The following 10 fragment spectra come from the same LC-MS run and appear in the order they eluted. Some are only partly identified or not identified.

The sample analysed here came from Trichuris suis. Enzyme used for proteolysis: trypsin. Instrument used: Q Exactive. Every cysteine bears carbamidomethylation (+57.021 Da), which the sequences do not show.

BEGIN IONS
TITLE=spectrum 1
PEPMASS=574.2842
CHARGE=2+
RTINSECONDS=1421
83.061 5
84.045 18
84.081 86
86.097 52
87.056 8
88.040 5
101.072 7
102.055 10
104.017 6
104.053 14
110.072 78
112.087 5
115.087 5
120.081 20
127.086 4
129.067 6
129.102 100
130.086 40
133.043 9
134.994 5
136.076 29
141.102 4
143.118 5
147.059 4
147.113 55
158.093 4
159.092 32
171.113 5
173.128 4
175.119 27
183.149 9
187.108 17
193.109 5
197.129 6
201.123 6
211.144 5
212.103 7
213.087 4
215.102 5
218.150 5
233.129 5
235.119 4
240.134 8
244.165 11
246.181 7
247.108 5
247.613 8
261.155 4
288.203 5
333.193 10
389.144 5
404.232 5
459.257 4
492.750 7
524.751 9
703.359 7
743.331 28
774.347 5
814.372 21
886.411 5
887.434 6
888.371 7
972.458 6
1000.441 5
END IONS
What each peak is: y(1) 147.113, y(2) 333.193, y(3) 404.232, b(6) 743.331, b(7) 814.372, b(8) 1000.441, y(1)-H2O 129.102, y(1)-NH3 130.086, y(8)-H2O 972.458, imm E-H2O 84.045, imm K-NH3 84.081, imm L/I 86.097, imm N 87.056, imm D 88.040, imm E 102.055, imm R-NH3 112.087, imm W 159.092
Interpretation: RDELNDAWK via the M+1 peak - 0.35

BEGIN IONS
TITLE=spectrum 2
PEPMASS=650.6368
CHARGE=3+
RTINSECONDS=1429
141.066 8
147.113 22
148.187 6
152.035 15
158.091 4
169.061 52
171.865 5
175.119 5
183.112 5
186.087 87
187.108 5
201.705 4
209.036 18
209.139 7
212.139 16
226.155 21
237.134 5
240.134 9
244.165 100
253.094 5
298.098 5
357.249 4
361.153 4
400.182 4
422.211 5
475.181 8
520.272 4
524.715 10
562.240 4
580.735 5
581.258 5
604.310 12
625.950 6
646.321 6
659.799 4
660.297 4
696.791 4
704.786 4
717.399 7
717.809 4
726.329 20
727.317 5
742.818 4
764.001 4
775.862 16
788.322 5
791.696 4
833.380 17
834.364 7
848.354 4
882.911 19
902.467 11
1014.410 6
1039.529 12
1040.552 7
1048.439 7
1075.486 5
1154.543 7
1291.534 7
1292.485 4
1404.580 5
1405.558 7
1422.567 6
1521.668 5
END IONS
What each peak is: y(1) 147.113, y(2) 244.165, y(3) 357.249, y(5) 604.310, y(6) 717.399, y(8) 902.467, y(9) 1039.529, y(9)++ 520.272, y(11)++ 646.321, y(12)++ 726.329, y(13)++ 775.862, y(14)++ 833.380, y(15)++ 882.911, b(2) 186.087, b(4) 400.182, b(9) 1048.439, b(9)++ 524.715, y(2)-H2O 226.155, y(12)-NH3++ 717.809, b(2)-NH3 169.061, b(14)-H2O++ 788.322, a(2) 158.091, internal HD 253.094, internal CH 298.098, internal ICS 361.153
Interpretation: GQVDVCHDHGQICSLPK - 0.99

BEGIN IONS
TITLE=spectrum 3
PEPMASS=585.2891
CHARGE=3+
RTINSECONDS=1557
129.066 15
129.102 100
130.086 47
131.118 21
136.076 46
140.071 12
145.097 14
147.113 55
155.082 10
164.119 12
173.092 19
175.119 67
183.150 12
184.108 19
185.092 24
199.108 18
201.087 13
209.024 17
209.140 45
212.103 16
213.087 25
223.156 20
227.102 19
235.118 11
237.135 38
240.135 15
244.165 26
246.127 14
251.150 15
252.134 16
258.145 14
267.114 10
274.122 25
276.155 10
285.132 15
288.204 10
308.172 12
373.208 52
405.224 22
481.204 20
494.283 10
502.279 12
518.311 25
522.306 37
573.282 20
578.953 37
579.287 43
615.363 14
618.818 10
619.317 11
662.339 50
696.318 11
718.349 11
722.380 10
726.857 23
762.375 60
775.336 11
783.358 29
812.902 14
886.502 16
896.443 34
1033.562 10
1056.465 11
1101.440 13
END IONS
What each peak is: y(1) 175.119, y(2) 288.204, y(4) 522.306, y(10)++ 618.818, y(11)++ 662.339, y(12)++ 726.857, y(13)++ 762.375, y(14)++ 812.902, y(12)-NH3++ 718.349, b(2)-H2O 212.103, b(2)-NH3 213.087, b(10)-NH3 1101.440, prec-H2O+++ 578.953, prec-NH3+++ 579.287, y(10)++ iso1 619.317
Interpretation: QTAESSRDENISFIR via the M+1 peak - 0.99

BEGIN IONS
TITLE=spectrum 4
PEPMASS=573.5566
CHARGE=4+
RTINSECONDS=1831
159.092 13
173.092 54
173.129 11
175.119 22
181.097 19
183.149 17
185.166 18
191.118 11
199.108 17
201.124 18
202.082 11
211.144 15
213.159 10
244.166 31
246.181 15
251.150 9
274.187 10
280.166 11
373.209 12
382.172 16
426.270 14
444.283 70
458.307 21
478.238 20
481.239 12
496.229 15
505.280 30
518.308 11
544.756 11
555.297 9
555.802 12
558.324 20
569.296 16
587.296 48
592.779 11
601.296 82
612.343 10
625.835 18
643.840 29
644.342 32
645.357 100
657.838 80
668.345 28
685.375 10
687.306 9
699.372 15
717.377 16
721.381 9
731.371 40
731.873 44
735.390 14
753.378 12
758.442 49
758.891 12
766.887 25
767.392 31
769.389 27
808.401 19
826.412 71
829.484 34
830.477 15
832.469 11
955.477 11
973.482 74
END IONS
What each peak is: y(2) 246.181, y(4) 444.283, y(5) 558.324, y(6) 645.357, y(7) 758.442, y(8) 829.484, y(19)+++ 721.381, b(8)++ 496.229, b(9)++ 544.756, b(10)++ 601.296, b(11)++ 657.838, b(12)++ 731.371, b(13)++ 766.887, y(4)-H2O 426.270, b(10)-NH3++ 592.779, b(12)++ iso1 731.873, b(13)++ iso1 767.392
Interpretation: KMAQM(ox)NDRPIIFALSNPTVK via the M+1 peak - 0.55; else KM(ox)AQMNDRPIIFALSNPTVK via the M+1 peak - 0.40
The doubt is over which residue is modified.

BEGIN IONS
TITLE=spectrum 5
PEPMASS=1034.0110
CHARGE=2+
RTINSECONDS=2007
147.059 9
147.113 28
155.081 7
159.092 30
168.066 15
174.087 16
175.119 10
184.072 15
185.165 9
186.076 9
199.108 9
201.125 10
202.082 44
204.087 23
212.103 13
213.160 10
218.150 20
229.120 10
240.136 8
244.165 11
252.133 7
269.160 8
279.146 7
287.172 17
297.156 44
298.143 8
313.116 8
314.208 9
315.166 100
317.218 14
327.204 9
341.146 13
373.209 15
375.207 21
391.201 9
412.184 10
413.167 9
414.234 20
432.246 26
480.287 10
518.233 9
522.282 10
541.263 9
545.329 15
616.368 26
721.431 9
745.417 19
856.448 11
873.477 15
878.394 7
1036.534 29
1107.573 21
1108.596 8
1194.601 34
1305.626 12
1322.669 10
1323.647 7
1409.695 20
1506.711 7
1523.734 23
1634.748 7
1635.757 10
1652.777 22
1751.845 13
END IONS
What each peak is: y(1) 147.113, y(2) 218.150, y(3) 317.218, y(4) 432.246, y(5) 545.329, y(6) 616.368, y(7) 745.417, y(8) 873.477, y(9) 1036.534, y(10) 1107.573, y(11) 1194.601, y(12) 1322.669, y(13) 1409.695, y(14) 1523.734, y(15) 1652.777, y(16) 1751.845, b(2) 202.082, b(3) 315.166, b(4) 414.234, y(2)-NH3 201.125, y(8)-NH3 856.448, y(12)-NH3 1305.626, y(14)-NH3 1506.711, y(15)-NH3 1635.757, b(2)-H2O 184.072, b(3)-H2O 297.156, b(3)-NH3 298.143, a(2) 174.087, a(3) 287.172, internal IV-CO 185.165, internal IV 213.160, internal VE 229.120
Interpretation: NSIVENSQSAYQEALDVAK via the M+1 peak - 0.99

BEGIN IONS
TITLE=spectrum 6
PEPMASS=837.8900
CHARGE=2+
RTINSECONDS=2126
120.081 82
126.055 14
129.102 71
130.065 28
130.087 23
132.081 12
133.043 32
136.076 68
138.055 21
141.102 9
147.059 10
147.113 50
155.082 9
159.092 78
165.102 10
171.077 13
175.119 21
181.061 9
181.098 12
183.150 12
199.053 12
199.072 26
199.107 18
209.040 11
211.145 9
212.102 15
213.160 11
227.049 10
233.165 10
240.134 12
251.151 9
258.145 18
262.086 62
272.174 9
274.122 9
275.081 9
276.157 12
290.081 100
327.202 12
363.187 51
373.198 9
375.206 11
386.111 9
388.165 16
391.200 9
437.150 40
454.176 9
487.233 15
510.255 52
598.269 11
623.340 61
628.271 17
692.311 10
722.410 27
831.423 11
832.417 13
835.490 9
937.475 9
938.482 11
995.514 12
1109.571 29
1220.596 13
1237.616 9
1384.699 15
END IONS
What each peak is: y(1) 147.113, y(2) 276.157, y(3) 363.187, y(4) 510.255, y(5) 623.340, y(6) 722.410, y(7) 835.490, y(8) 995.514, y(9) 1109.571, y(10) 1237.616, y(11) 1384.699, b(2) 290.081, b(3) 437.150, y(1)-H2O 129.102, y(1)-NH3 130.087, y(2)-H2O 258.145, y(10)-NH3 1220.596, a(1) 133.043, a(2) 262.086, internal LV 213.160, internal CL 274.122, internal NC 275.081, internal NCL 388.165, internal NCLV 487.233, imm F 120.081
Interpretation: CEFQNCLVLFSEK via the M+1 peak - 0.99

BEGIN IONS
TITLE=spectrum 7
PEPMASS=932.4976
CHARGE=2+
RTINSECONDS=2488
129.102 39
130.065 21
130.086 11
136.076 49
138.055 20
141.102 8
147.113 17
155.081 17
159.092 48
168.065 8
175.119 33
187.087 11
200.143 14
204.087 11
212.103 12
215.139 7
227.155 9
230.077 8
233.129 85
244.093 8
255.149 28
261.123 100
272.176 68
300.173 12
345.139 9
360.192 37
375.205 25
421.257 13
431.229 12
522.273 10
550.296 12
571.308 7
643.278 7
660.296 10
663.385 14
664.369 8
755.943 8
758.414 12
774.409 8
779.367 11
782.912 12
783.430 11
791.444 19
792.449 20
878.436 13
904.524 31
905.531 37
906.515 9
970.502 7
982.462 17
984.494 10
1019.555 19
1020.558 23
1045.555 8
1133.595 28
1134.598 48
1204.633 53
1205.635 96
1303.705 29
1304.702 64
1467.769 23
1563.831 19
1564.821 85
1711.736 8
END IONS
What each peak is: y(1) 175.119, y(3) 421.257, y(4) 550.296, y(5) 663.385, y(6) 791.444, y(7) 904.524, y(8) 1019.555, y(9) 1133.595, y(10) 1204.633, y(11) 1303.705, y(13) 1563.831, b(2) 300.173, y(6)-NH3 774.409, a(2) 272.176, internal PYV 360.192, internal PYVA 431.229, imm Y 136.076, imm W 159.092, y(6) iso1 792.449, y(7) iso1 905.531, y(8) iso1 1020.558, y(9) iso1 1134.598, y(10) iso1 1205.635, y(11) iso1 1304.702, y(13) iso1 1564.821
Interpretation: WIPYVANDIQLEFVR via the M+1 peak - 0.95

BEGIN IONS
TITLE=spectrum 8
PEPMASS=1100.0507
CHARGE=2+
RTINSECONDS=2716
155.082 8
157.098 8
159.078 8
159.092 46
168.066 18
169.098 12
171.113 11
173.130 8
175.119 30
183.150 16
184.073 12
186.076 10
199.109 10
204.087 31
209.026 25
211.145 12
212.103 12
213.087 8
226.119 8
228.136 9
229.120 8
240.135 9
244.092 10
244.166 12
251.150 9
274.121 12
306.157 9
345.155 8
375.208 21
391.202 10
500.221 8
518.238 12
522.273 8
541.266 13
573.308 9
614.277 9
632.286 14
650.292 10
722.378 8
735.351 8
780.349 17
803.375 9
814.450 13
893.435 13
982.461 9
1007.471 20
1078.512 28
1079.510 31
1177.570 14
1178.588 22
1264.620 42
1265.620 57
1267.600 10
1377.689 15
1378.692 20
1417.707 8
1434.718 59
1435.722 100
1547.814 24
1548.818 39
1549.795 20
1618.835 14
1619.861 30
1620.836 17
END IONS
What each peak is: y(1) 175.119, y(2) 306.157, y(6) 780.349, y(7) 893.435, y(8) 1007.471, y(9) 1078.512, y(10) 1177.570, y(11) 1264.620, y(12) 1377.689, y(13) 1434.718, y(14) 1547.814, y(15) 1618.835, b(6) 650.292, y(13)-NH3 1417.707, b(6)-H2O 632.286, internal SWA 345.155, imm W 159.092, y(9) iso1 1079.510, y(11) iso1 1265.620, y(12) iso1 1378.692, y(13) iso1 1435.722, y(14) iso1 1548.818
Interpretation: GFTSWAIGLSVANICNSIMR via the M+2 peak - 0.99

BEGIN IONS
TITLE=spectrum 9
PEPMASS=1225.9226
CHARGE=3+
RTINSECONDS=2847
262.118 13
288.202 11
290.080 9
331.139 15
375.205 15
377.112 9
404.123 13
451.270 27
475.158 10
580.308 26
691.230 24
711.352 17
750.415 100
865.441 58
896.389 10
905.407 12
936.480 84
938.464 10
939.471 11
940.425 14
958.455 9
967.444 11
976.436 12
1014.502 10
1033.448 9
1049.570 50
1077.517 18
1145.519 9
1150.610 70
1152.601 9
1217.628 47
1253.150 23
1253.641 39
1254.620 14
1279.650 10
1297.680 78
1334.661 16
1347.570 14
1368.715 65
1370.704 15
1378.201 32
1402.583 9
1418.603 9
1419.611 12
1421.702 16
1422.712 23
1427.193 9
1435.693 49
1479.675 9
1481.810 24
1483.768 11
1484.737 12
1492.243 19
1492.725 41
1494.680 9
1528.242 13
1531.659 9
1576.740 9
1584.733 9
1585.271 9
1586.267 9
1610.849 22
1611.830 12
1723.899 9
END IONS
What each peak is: y(2) 288.202, y(3) 451.270, y(4) 580.308, y(6) 750.415, y(7) 865.441, y(8) 936.480, y(9) 1049.570, y(10) 1150.610, y(11) 1297.680, y(12) 1368.715, y(13) 1481.810, y(14) 1610.849, y(15) 1723.899, b(2) 262.118, b(13) 1494.680, b(18)++ 940.425, y(11)-H2O 1279.650, b(3)-H2O 331.139, b(17)-NH3++ 896.389
Interpretation: FNSISISGYHMQEAGADAALELAFTLADGIEYIR via the M+2 peak - 0.65; else FNSISISGYHMQ(deam)EAGADAALELAFTLADGIEYIR via the M+1 peak - 0.20
A deamidated peptide is hard to tell from a heavier isotope of the unmodified one.

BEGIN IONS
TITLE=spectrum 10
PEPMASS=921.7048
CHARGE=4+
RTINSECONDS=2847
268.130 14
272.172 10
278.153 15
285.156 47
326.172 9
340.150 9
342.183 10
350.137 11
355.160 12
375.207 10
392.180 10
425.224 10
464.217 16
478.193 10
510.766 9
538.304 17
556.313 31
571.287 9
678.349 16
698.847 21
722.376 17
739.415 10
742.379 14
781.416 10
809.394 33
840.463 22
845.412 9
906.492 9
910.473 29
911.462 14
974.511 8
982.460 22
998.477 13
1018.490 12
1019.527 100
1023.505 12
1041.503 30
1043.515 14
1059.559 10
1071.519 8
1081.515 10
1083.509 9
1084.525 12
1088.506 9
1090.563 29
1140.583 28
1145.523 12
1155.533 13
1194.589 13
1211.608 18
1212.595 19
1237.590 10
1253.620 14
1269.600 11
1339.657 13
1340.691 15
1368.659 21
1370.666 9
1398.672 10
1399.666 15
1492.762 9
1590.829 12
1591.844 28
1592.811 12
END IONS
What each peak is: y(2) 278.153, y(4) 464.217, y(6) 678.349, y(7) 809.394, y(9) 1019.527, y(10) 1090.563, y(11) 1253.620, y(12) 1368.659, b(3) 285.156, b(7) 739.415, b(8) 840.463, b(3)-NH3 268.130, internal PPF 342.183, internal GYE 350.137, internal PQE 355.160, internal YEV 392.180, internal QGYE 478.193, internal PPFLT 556.313
Interpretation: NGLPPFLTPQEMVAQGYEVEIDYAPIMTIADMK via the M+2 peak - 0.85